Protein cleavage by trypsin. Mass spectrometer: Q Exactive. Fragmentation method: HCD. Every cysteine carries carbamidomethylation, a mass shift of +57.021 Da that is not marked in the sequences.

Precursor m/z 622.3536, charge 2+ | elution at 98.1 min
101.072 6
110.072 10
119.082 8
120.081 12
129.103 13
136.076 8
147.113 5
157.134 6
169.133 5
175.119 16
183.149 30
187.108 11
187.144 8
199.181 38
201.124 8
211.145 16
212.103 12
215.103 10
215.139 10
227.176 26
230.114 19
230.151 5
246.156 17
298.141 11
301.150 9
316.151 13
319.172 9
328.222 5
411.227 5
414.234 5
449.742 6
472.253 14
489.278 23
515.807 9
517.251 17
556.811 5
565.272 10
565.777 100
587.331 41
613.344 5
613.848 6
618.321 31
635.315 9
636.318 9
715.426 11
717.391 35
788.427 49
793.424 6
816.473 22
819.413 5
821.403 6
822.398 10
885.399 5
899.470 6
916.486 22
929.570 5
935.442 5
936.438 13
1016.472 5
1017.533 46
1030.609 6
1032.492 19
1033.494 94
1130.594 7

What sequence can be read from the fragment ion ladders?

Precursor: m/z 622.3536; charge: 2+; neutral mass: 1242.693 Da.

Stepping through the y ions from the C-terminus, beginning from water plus a proton (19.018):
y1 175.119: +156.101 = R
y3 319.172: +144.053 = maybe G + S; order not shown
y5 489.278: +170.106 = maybe A + V, or G + L/I; order not shown
y6 618.321: +129.043 = E
y7 717.391: +99.070 = V
y8 788.427: +71.036 = A
y9 916.486: +128.059 = Q
y10 1017.533: +101.047 = T
Taking the last y ion from MH+ leaves 226.17 = a mass that would fit L/I + L/I

b ions in order from the N-terminus, measured from a proton (1.007):
b2 227.176: +226.169 = a mass that would fit L/I + L/I
b3 328.222: +101.046 = T

Putting the steps together: <226.169>TQAVE<170.106><144.053>R. This is not a full sequence.

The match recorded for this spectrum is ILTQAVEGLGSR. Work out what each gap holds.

- IL: calculated 226.168, observed 226.169
- GL: calculated 170.106, observed 170.106
- GS: calculated 144.053, observed 144.053
Whole peptide: calculated 1242.693 Da, measured 1242.693.

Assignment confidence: high, 99%
Peaks accounted for: y8 at 788.427, y10 at 1017.533, a2 at 199.181, y7 at 717.391, y6 at 618.321, b2 at 227.176, y5 at 489.278, y9 at 916.486, y1 at 175.119, y5-NH3 at 472.253, y6-NH3++ at 301.150, y3 at 319.172, imm(Q) at 101.072, precursor-H2O++ M+1 at 613.848, y9-H2O++ at 449.742, b3 at 328.222, precursor-H2O++ at 613.344, y11-H2O++ at 556.811, LTQA internal at 414.234